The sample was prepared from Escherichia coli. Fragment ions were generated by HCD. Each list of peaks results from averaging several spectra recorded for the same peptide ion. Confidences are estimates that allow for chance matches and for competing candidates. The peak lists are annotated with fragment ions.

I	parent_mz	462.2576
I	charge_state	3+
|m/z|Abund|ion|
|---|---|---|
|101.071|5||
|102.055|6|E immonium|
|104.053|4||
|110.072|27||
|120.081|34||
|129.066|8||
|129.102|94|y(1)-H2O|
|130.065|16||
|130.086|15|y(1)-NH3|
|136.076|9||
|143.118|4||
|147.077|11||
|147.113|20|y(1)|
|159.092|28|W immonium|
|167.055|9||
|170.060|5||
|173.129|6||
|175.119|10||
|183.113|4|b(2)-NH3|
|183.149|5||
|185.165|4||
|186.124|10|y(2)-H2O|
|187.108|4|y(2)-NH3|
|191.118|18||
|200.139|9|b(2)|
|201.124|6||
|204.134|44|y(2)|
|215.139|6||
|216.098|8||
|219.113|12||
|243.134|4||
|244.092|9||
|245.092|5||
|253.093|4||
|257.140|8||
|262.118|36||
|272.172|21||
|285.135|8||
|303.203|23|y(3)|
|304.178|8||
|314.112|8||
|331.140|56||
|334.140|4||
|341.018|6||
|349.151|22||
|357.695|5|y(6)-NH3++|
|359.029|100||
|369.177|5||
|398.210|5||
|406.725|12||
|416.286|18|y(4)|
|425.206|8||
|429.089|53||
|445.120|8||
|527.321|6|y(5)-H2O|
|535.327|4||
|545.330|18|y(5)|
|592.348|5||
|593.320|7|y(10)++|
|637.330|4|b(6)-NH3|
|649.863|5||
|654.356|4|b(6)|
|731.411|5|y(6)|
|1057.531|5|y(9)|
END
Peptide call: AKKPDNWEIVGK
Match probability: 99%
Next best: n/a
Chemical formula: C63H101N17O18; Share of listed intensity explained: 35%; Cleavages seen: 8 of 11; Residues the ladder does not order: A1-K2, P4-N6